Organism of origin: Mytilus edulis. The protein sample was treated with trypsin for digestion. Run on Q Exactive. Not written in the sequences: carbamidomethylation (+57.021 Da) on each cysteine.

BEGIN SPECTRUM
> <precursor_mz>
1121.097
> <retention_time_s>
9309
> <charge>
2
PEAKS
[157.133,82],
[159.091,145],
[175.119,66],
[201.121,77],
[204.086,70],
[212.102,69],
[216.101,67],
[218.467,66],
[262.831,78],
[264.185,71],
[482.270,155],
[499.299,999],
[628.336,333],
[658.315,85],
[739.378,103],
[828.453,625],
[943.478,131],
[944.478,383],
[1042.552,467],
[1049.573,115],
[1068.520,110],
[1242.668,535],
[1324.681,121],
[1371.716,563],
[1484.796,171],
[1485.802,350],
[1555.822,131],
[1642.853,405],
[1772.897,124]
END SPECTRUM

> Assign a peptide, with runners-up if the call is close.
#1 LAVWESALESLVDSIEPINR	near certain, 99%

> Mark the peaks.
157.133 a2; 159.091 immonium W; 175.119 y1; 201.121 internal-SL; 482.270 y4-NH3; 499.299 y4; 628.336 y5; 739.378 b7-H2O; 828.453 y7; 943.478 y8; 1042.552 y9; 1068.520 b10-H2O; 1242.668 y11; 1371.716 y12; 1484.796 y13; 1555.822 y14; 1642.853 y15

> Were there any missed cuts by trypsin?
Missed sites: 0.